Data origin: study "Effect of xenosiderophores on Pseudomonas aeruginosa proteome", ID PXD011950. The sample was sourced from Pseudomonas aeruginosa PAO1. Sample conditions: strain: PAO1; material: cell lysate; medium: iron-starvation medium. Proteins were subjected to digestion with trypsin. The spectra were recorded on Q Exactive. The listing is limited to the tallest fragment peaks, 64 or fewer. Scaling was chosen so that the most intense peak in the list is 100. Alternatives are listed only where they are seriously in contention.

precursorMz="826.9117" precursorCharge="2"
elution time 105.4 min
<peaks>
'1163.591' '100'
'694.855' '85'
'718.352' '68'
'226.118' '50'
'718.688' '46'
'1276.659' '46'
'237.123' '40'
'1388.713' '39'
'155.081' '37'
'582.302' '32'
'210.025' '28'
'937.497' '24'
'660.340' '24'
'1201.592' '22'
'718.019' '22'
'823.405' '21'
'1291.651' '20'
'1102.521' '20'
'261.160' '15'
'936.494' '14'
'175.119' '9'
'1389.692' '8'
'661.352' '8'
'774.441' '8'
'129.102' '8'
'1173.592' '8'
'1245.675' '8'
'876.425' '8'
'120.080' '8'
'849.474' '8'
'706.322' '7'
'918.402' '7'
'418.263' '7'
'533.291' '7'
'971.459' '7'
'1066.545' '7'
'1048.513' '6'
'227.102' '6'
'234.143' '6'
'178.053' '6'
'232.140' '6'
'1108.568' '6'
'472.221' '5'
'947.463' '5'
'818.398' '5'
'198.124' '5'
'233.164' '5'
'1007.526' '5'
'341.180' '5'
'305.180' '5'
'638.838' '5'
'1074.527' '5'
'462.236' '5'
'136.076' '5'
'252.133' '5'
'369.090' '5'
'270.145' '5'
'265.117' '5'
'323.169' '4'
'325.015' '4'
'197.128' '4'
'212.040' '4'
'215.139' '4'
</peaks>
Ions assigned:
129.102  y1-H2O
136.076  imm(Y)
155.081  internal PG
226.118  internal PGA
227.102  internal PE
234.143  y2
237.123  a2
265.117  b2
305.180  y3
323.169  internal PGAP
418.263  y4
472.221  b5-H2O
533.291  y5
582.302  y10++
661.352  y6
694.855  y13++
774.441  y7
818.398  parent-NH3++
937.497  y8
1048.513  y9-H2O
1066.545  y9
1102.521  b10-H2O
1163.591  y10
1291.651  y12
1388.713  y13
Top candidate: TYPGAPEYLQDLASK
Posterior probability: 99%
Alternative assignments: none
Modified residues: none | Monoisotopic mass: 1651.8094 Da | Protein match: L-cysteine transporter of ABC system FliY (PA0314, Q9I6H7) | Protein positions: 162-176 | Taxon: Pseudomonas aeruginosa | Observed mass: 1651.809 Da
Apparently also in the isolation window: IERDSMGELAVPATALYGAQTQR [z=3] - y1 175.119, y6 660.340, y7 823.405, b8 918.402, y8 936.494, y9 1007.526, y10 1108.568, b11 1201.592, y12 1276.659